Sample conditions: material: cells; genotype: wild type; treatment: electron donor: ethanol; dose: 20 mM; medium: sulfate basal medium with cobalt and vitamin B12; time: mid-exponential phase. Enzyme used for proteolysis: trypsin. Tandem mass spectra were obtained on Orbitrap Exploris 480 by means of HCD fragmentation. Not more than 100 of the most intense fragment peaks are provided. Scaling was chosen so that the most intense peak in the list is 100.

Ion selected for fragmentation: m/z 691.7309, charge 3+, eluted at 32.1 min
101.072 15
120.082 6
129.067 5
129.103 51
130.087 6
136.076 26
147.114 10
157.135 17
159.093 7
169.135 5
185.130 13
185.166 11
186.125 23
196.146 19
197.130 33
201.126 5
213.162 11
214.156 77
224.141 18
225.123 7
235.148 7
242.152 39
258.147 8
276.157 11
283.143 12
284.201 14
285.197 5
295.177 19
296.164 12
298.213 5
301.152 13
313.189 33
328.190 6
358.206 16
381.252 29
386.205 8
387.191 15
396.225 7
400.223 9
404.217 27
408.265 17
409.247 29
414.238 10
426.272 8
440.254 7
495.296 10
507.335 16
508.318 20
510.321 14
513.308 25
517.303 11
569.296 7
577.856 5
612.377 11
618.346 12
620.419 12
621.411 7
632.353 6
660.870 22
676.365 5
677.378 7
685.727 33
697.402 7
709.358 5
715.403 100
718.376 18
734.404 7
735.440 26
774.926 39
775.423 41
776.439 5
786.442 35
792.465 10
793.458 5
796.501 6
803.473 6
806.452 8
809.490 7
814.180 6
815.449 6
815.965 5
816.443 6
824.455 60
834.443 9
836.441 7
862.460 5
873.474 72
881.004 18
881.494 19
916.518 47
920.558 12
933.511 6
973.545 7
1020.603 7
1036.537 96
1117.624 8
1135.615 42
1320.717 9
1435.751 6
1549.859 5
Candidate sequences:
1) QLAIVLDGKVYSAPTIQEK (0.99)
Mods: none
Error: +9.2 ppm
Bond coverage: 17 of 18
Protein match: Protein translocase subunit SecD (secD, A0A4P6HNP5)
Neutral mass: 2072.171 Da
Order not fixed by the main ion series: Q1-L2
Labelled peaks:
mz,ion
147.114,y1
276.157,y2
404.217,y3
517.303,y4
618.346,y5
715.403,y6
358.206,y6^2
786.442,y7
873.474,y8
1036.537,y9
1135.615,y10
632.353,y11^2
1320.717,y12
660.870,y12^2
1435.751,y13
718.376,y13^2
774.926,y14^2
824.455,y15^2
881.004,y16^2
916.518,y17^2
242.152,b2
313.189,b3
426.272,b4
129.103,y1-18
130.087,y1-17
258.147,y2-18
386.205,y3-18
387.191,y3-17
697.402,y6-18
815.449,y15-18^2
224.141,b2-18
225.123,b2-17
295.177,b3-18
296.164,b3-17
408.265,b4-18
409.247,b4-17
507.335,b5-18
508.318,b5-17
620.419,b6-18
735.440,b7-18
792.465,b8-18
793.458,b8-17
920.558,b9-18
1020.603,b10-17
510.321,b10-18^2
101.072,a1
214.156,a2
285.197,a3
685.727,parent-18^3
157.135,internal-LA-28
185.130,internal-LA
185.166,internal-IV-28
186.125,internal-GK
213.162,internal-IV
284.201,internal-AIV
298.213,internal-LAI
301.152,internal-DGK
328.190,internal-VLD
400.223,internal-DGKV
414.238,internal-LDGK
440.254,internal-PTIQ
569.296,internal-PTIQE
136.076,immonium Y
775.423,y14^2+i